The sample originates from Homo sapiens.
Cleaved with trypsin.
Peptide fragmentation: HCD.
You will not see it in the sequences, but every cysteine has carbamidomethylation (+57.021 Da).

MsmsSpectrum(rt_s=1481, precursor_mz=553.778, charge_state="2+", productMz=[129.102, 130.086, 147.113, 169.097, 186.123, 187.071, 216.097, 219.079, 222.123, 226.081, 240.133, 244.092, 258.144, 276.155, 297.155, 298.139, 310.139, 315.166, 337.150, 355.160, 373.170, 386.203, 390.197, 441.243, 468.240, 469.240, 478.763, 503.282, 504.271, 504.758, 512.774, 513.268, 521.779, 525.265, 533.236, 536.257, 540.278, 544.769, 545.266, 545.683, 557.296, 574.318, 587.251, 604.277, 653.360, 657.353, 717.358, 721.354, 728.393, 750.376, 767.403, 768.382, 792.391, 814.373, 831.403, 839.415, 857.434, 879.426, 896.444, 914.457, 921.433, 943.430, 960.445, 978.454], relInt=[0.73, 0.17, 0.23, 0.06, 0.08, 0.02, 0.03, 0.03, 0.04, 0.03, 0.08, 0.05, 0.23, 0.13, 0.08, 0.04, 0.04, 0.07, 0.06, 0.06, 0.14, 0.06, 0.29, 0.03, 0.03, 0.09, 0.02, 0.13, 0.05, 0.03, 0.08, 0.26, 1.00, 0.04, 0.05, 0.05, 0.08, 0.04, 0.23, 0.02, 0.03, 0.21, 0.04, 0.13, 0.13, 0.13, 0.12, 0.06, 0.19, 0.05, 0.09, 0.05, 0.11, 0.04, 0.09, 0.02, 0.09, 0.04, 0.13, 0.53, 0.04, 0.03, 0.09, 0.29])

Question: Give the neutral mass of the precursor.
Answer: 1105.541 Da, calculated as (m/z − 1.00728) × 2.

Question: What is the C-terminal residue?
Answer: K, lysine.

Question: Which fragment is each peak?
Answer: {"147.113": "y1 +K", "276.155": "y2 +E", "390.197": "y3 +N", "503.282": "y4 +L", "574.318": "y5 +A", "721.354": "y6 +M[Oxidation]", "792.391": "y7 +A", "921.433": "y8 +E", "978.454": "y9 +G", "186.123": "b2 +KG", "315.166": "b3 +E", "386.203": "b4 +A", "533.236": "b5 +M[Oxidation]", "604.277": "b6 +A", "717.358": "b7 +L", "831.403": "b8 +N", "960.445": "b9 +E", "129.102": "y1-H2O", "130.086": "y1-NH3", "258.144": "y2-H2O", "373.170": "y3-NH3", "557.296": "y5-NH3", "657.353": "y6-CH4SO", "728.393": "y7-CH4SO", "857.434": "y8-CH4SO", "914.457": "y9-CH4SO", "169.097": "b2-NH3", "297.155": "b3-H2O", "298.139": "b3-NH3", "469.240": "b5-CH4SO", "540.278": "b6-CH4SO", "587.251": "b6-NH3", "653.360": "b7-CH4SO", "767.403": "b8-CH4SO", "814.373": "b8-NH3", "896.444": "b9-CH4SO", "521.779": "parent-CH4SO++", "544.769": "parent-H2O++", "545.266": "parent-NH3++", "187.071": "GE internal", "216.097": "NE-CO internal", "219.079": "AM[Oxidation] internal", "226.081": "NE-H2O internal", "244.092": "NE internal"}

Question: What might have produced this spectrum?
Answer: {"KGEAM[Oxidation]ALNEK": 0.98}